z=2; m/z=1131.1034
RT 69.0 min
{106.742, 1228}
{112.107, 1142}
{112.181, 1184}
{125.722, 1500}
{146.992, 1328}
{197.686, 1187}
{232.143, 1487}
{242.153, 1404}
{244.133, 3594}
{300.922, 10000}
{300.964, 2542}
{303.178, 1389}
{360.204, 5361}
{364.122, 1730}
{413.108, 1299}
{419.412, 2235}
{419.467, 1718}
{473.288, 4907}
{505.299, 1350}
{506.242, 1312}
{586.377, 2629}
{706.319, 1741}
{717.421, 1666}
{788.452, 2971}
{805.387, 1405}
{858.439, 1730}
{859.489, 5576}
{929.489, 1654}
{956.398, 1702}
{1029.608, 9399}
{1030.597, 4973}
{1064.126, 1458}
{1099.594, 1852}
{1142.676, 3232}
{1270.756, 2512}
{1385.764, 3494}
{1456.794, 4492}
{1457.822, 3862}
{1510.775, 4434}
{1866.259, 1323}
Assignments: 232.143 y2, 242.153 internal QL, 244.133 b3, 303.178 y3, 360.204 y4, 364.122 internal SEM(ox), 473.288 y5, 586.377 y6, 706.319 b7, 717.421 y7, 788.452 y8, 805.387 b8, 859.489 y9, 1029.608 y11, 1142.676 y12, 1270.756 y13, 1385.764 y14, 1456.794 y15
Candidates:
#1 SGVVSEM(ox)VADQLGIAAMILGAGR, high, 99%
Modified residues: oxidation on M7
Formula: C95H165N27O32S2
Theoretical neutral mass: 2260.1555 Da
Precursor mass error: +16.2 ppm
Share of listed intensity explained: 54%
Backbone bonds with an ion: 15 of 22
Protein's organism: Carnobacterium maltaromaticum
Residues the ladder does not order: S1-V3, V4-M7, G13-I14, G22-R23

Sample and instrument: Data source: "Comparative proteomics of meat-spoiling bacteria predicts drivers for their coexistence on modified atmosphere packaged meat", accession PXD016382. Sample details: material: bacterial cells; medium: meat simulation medium; time: exponential growth phase. Proteins were proteolysed with trypsin. The peptide ions were fragmented by HCD; the mass spectrometer was Q Exactive HF-X.